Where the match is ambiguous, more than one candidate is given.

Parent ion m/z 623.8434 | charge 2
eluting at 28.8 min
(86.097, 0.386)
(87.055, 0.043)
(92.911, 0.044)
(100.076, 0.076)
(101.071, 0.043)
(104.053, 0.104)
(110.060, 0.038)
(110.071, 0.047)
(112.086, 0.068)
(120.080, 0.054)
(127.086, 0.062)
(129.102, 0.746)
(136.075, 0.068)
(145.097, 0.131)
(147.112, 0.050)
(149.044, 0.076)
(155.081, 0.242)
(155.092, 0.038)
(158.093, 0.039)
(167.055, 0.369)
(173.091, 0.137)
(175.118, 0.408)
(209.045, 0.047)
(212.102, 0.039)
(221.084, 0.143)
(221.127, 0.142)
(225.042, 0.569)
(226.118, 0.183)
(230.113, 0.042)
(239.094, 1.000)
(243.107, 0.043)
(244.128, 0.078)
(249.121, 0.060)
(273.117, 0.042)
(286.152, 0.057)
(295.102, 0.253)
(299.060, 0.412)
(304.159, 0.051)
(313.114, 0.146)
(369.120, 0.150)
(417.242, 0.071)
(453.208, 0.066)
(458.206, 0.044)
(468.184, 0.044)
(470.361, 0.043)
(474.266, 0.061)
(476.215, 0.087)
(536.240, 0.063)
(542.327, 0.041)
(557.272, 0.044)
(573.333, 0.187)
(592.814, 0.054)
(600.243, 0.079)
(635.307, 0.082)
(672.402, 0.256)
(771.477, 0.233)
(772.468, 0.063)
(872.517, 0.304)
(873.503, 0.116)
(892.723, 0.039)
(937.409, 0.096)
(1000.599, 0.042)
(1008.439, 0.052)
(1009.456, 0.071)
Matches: {"MDKTVVVAVER": "firm, 99%"}
PTMs: none
Elemental formula: C53H95N15O17S
Error: -2.3 ppm
Matched intensity: 22%
Backbone bonds with an ion: 7 of 10
Taxon: Nitrospira moscoviensis
Precursor neutral mass: 1245.672 Da
Fragment ions:
175.118 y1
304.159 y2
474.266 y4
573.333 y5
672.402 y6
771.477 y7
872.517 y8
476.215 b4
158.093 y1-NH3
286.152 y2-H2O
458.206 b4-H2O
557.272 b5-H2O
104.053 imm. M
112.086 imm. R-NH3

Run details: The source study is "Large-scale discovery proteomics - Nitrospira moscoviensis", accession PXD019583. Material from Nitrospira moscoviensis was analysed. Sample conditions: run type: fraction series; strain: M-1; genome: NZ_CP011801.1; material: cells; medium: NOB mineral salts medium with nitrite; setting: membrane bioreactor, steady state; extract: soluble protein fraction, high pH reversed-phase fractionated; fraction: high pH fraction 3. Protease for the digest: trypsin. The measurements were made on Q Exactive.